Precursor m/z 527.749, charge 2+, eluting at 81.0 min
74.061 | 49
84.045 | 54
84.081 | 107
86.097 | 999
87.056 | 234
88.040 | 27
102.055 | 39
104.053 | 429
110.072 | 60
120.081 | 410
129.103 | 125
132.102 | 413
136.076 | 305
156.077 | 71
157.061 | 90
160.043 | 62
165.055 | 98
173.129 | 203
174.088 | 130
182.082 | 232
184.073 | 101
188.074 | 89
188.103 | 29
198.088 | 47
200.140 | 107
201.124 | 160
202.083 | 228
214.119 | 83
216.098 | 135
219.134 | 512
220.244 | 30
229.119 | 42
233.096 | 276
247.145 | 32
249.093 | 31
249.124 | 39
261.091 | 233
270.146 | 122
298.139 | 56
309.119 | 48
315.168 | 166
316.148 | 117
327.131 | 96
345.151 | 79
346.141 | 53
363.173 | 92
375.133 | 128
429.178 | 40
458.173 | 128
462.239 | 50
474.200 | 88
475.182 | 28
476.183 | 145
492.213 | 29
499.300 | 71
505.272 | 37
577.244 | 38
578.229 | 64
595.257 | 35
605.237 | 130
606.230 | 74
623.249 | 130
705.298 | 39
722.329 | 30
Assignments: 132.10 y1+, 219.13 y2+, 261.09 b2+, 375.13 b3+, 476.18 b4+, 623.25 b5+, 722.33 b6+, 201.12 y2-H2O+, 315.17 y3-H2O+, 316.15 y3-NH3+, 458.17 b4-H2O+, 605.24 b5-H2O+, 606.23 b5-NH3+, 705.30 b6-NH3+, 233.10 a2+, 595.26 a5+, 174.09 int(NS-CO), 184.07 int(NS-H2O), 188.10 int(NT-CO), 198.09 int(NT-H2O), 202.08 int(NS), 214.12 int(VN), 216.10 int(NT), 247.15 int(FV), 249.12 int(TF), 462.24 int(NTFV), 492.21 int(ENTF), 74.06 imm. T, 84.05 imm. E-H2O, 86.10 imm. L/I, 87.06 imm. N, 102.06 imm. E, 104.05 imm. M, 120.08 imm. F
Likeliest peptide: MENTFVNSL [99%]
Modified residues: none
Molecular formula: C45H71N11O16S
Calculated monoisotopic mass: 1053.4801 Da
Matched intensity: 69%
Bonds covered: 7 of 8
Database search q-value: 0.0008

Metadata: Sample source (organism): Homo sapiens. Conditions of this sample: extract: MHC class I immunoprecipitated peptides. No protease was used to prepare these peptides. The experiment used orbitrap as its mass spectrometer.